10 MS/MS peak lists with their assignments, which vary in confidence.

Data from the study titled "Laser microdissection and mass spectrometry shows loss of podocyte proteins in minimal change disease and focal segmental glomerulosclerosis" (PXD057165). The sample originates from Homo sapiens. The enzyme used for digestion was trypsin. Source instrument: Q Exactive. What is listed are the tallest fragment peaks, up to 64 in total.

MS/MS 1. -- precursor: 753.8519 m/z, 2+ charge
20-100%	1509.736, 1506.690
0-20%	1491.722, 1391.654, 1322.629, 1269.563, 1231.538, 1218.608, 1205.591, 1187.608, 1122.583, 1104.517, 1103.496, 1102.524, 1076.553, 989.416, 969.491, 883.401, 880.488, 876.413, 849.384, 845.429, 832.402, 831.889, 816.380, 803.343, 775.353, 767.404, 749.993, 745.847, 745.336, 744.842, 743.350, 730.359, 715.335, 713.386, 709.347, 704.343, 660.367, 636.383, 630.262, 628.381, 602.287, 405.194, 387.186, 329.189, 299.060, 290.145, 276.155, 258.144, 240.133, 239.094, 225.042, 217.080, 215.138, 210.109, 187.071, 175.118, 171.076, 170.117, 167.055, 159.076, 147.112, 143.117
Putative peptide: DADETK(me)EWIEEK
Estimated confidence: 0.75
Alternatives: DADETKE(me)WIEEK 0.10
Protein match: Spectrin alpha chain, non-erythrocytic 1 (SPTAN1, Q13813) | Protein positions: 1241-1252 | Organism: Homo sapiens
Assigned peaks (best match):
y1	147.112
a2	159.076
b2	187.071
y2-18	258.144
y2	276.155
y3-18	387.186
y3	405.194
p-18^2	744.842
p-17^2	745.336
b7	803.343
y6-17	816.380
b8	989.416
y8	1076.553
y9-18	1187.608
y9	1205.591
b10	1231.538
y11	1391.654
p	1506.690

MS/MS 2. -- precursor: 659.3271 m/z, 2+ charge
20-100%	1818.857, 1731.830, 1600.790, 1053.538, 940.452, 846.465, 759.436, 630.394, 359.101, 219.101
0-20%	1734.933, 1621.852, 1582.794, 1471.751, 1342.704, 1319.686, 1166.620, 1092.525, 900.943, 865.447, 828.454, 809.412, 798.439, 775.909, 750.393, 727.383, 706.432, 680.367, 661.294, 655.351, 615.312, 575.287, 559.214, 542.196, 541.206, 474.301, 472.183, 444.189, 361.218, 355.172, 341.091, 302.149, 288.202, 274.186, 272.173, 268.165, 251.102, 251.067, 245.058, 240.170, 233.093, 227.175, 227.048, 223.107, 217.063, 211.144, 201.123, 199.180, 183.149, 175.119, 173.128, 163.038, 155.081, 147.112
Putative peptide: C(pyrocam)TNLSEGVLSVR
Estimated confidence: 0.75
Assigned peaks:
int(LS-28)	173.128
y1	175.119
int(LS)	201.123
a2	217.063
b2-18	227.048
b2	245.058
y2	274.186
b3-18	341.091
b3	359.101
y3	361.218
a4	444.189
b4	472.183
y4	474.301
b5-18	541.206
b5	559.214
y6	630.394
y7	759.436
y8-18	828.454
y8	846.465

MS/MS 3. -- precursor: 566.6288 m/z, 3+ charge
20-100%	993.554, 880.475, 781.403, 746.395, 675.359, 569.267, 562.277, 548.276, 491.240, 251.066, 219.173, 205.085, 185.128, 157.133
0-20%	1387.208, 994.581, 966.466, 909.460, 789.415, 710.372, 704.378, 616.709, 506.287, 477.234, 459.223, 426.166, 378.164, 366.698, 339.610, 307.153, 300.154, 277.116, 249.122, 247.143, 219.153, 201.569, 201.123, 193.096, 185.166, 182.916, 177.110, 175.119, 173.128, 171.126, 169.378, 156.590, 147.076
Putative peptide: (+26)-SYTVAIAGYALAQMGR
Estimated confidence: 0.85
Theoretical neutral mass: 1696.8607 Da | Protein match: Complement C3 (C3, P01024) | Protein positions: 1186-1201 | Organism: Homo sapiens
Assigned peaks:
int(AI-28)	157.133
int(TV-28)	173.128
y1	175.119
int(AI)	185.128
int(TV)	201.123
a2	249.122
b2	277.116
b3	378.164
b4-18	459.223
b4	477.234
y4	491.240
b5	548.276
y5	562.277
y6	675.359
y7	746.395
b8	789.415
y8	909.460
y9	966.466

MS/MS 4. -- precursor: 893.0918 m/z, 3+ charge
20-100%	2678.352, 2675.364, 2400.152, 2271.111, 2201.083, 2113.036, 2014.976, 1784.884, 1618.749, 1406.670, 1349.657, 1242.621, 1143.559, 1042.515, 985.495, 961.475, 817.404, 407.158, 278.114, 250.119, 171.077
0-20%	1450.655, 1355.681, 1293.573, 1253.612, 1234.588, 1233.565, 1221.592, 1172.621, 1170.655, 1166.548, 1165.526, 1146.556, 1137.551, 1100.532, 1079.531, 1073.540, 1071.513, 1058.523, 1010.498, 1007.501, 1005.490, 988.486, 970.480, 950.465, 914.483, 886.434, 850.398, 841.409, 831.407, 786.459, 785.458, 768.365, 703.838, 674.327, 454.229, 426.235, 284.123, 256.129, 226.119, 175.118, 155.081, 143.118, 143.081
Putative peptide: NYEASVDSLTFSVVTGPAPSQEAGTK with a sodium ion in place of a proton (+21.982 Da); the site is not settled
Estimated confidence: 0.40
Assigned peaks:
int(GP)	155.081
int(GPA)	226.119
a2	250.119
int(TGP)	256.129
b2	278.114
b3	407.158
y8	817.404
y10	985.495
y11	1042.515
y22^2	1100.532
y12	1143.559
y13	1242.621
y21	2113.036
y23	2271.111
y24	2400.152

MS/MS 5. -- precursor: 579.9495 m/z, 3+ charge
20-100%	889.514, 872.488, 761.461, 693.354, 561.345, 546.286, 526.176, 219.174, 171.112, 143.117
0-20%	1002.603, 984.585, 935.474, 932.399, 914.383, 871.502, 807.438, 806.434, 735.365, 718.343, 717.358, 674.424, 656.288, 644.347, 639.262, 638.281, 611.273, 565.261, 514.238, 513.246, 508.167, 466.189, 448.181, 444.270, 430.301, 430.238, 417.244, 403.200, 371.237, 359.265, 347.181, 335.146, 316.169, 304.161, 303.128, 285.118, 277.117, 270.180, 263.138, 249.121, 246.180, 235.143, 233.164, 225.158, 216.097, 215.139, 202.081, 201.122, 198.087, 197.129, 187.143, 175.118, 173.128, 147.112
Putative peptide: QPSN(deam)DLFEIFEIER
Estimated confidence: 0.95
Elemental formula: C78H116N18O27 | Theoretical neutral mass: 1736.8257 Da | Protein match: Nephronectin (NPNT, Q6UXI9) | Protein positions: 390-403 | Organism: Homo sapiens
Assigned peaks:
y1	175.118
y2	304.161
y5^2	347.181
y3	417.244
b5-17	526.176
y4	546.286
b6-18	638.281
b6-17	639.262
b6	656.288
y5	693.354
y6	806.434
b8-18	914.383
b8	932.399
y7	935.474

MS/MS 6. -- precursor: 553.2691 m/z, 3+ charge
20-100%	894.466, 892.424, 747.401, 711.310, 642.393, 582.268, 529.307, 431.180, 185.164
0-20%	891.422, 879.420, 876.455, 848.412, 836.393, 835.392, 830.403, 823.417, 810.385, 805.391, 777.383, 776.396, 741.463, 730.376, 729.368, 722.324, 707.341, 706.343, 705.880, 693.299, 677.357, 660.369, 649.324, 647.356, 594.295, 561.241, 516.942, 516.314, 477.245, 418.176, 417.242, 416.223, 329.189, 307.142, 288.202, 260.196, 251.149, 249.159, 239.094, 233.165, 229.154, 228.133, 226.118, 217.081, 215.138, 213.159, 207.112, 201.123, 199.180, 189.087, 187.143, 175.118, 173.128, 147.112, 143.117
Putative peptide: (fo)-LYAKTGDAVEFQC(cam)K
Estimated confidence: 0.20
Alternatives: LYAK(fo)TGDAVEFQC(cam)K 0.15
Assigned peaks (best match):
y1	147.112
y2	307.142
y3-17	418.176
y4	582.268
y5-18	693.299
y5	711.310
b7	777.383
y6	810.385
b8-18	830.403
b8	848.412

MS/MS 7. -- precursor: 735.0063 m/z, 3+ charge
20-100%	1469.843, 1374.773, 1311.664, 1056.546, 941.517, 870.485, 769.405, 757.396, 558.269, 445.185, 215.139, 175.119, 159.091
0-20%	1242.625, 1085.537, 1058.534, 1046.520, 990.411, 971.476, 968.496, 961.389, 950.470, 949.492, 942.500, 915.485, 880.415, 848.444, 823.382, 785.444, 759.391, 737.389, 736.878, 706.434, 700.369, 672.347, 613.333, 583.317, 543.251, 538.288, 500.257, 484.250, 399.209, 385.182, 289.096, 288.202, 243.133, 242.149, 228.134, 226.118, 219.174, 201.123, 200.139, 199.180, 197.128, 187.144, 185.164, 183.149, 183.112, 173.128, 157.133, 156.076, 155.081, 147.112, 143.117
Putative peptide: C(cam)QK(fo)IC(cam)DQWDALGSLTHSR
Estimated confidence: 0.85
Elemental formula: C91H143N29O31S2 | Theoretical neutral mass: 2201.9946 Da | Protein match: Alpha-actinin-4 (ACTN4, O43707) | Protein positions: 495-512 | Organism: Homo sapiens
Assigned peaks:
imm W	159.091
int(SL-28)	173.128
y1	175.119
int(SL-18)	183.112
int(LT-28)	187.144
int(LT-18)	197.128
int(SL)	201.123
int(LT)	215.139
int(ALG)	242.149
b2	289.096
y3	399.209
b3	445.185
y4	500.257
b4	558.269
y5	613.333
y6	700.369
y7	757.396
y14^2	823.382
y8	870.485
y9	941.517
b7	961.389
y10	1056.546
y11	1242.625

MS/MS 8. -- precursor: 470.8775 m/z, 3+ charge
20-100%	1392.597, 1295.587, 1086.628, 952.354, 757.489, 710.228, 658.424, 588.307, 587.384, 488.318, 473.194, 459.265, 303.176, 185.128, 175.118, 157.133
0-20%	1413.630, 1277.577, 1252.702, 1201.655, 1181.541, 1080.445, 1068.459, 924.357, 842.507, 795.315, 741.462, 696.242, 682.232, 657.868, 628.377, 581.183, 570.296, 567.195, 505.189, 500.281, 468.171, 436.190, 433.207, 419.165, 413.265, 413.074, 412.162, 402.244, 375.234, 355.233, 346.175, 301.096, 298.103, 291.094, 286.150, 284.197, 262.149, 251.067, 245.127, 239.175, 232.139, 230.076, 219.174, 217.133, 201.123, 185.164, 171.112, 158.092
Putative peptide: DNLAEELEGVAGR with a calcium ion in place of two protons (+37.947 Da) (unlocalised)
Estimated confidence: 0.90
Protein match: Nestin (NES, P48681) | Protein positions: 82-94 | Organism: Homo sapiens
Assigned peaks:
y1-17	158.092
y1	175.118
b2	230.076
y2	232.139
y3-17	286.150
y3	303.176
y4	402.244
y5	459.265
y6-18	570.296
b5	581.183
y6	588.307
a6	682.232
b6	710.228
a8	924.357
b8	952.354
y10	1068.459
y11	1181.541
y12-18	1277.577
y12	1295.587

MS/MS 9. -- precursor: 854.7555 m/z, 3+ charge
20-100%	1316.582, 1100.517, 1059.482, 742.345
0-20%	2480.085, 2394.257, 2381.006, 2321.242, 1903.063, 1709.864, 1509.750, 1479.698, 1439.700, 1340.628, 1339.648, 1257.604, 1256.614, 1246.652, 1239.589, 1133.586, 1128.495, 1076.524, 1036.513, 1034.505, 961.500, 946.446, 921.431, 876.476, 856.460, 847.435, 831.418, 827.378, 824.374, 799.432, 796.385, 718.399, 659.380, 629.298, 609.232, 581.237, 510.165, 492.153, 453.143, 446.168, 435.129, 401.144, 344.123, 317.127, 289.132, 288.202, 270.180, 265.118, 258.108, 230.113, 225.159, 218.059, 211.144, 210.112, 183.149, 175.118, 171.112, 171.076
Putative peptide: IVPLP(ox)GP(ox)P(ox)GAEGLP(ox)GSP(ox)GFP(ox)GPQGDR
Estimated confidence: 0.20
Alternatives: IVP(ox)LP(ox)GPP(ox)GAEGLP(ox)GSP(ox)GFP(ox)GPQGDR 0.15
Assigned peaks (best match):
y1	175.118
int(GAE)	258.108
y6	629.298
y7	742.345
b9	876.476
y10	1059.482
y11-18	1128.495
b12	1133.586
b13	1246.652
y13	1316.582

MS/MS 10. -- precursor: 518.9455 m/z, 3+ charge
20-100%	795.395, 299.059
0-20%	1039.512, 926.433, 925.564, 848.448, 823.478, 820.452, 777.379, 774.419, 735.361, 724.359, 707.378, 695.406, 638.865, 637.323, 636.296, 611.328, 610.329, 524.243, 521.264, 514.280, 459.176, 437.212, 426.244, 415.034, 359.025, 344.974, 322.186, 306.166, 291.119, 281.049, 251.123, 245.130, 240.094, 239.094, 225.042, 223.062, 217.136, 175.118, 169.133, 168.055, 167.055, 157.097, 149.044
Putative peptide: AGDSAVLVLPPSPGPR with a sodium ion in place of a proton (+21.982 Da); the site is not settled
Estimated confidence: 0.40
Assigned peaks:
y1	175.118
y4	426.244
y6	610.329
b7	636.296
y7	707.378
b8	735.361
y8	820.452
b9	848.448